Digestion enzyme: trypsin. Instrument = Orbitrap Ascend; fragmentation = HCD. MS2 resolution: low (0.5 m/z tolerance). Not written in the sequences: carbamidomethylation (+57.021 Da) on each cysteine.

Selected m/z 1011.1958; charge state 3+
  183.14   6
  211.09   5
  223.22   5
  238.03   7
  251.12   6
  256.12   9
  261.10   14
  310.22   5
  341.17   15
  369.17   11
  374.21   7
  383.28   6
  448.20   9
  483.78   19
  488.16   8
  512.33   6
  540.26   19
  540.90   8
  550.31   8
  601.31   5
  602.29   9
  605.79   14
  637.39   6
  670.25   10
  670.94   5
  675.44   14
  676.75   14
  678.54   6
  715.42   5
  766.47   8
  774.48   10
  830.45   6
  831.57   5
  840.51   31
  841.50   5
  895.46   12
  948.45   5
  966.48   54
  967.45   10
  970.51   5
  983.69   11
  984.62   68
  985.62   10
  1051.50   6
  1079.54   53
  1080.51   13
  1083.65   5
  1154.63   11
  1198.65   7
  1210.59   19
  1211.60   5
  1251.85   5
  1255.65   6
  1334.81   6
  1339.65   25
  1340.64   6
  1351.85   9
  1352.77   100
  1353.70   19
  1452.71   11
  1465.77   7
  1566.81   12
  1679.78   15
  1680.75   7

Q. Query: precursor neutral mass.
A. (m/z − 1.00728) × 3 = 3030.566 Da.

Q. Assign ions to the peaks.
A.
383.28 → y3
512.33 → y4
675.44 → y5
774.48 → y6
984.62 → y8
1154.63 → y10
1255.65 → y11
1352.77 → y12
1465.77 → y13
251.12 → b2
550.31 → b5
637.39 → b6
766.47 → b7
895.46 → b8
448.20 → b8^2
966.48 → b9
483.78 → b9^2
1079.54 → b10
540.26 → b10^2
1210.59 → b11
605.79 → b11^2
1339.65 → b12
670.25 → b12^2
1452.71 → b13
1566.81 → b14
1679.78 → b15
840.51 → b15^2
1334.81 → y12-H2O
948.45 → b9-H2O
1251.85 → b23-H2O^2
223.22 → a2
1051.50 → a10
967.45 → b9 isotope
985.62 → y8 isotope
1080.51 → b10 isotope
1211.60 → b11 isotope
1340.64 → b12 isotope
1353.70 → y12 isotope
1680.75 → b15 isotope

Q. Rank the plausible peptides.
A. HLEGLSEEAIMELNLPTGIPIVYELDK[+8.0142]
Reliability: very strong, 99%

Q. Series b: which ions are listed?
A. b2, b5, b6, b7, b8, b9, b10, b11, b12, b13, b14 and b15.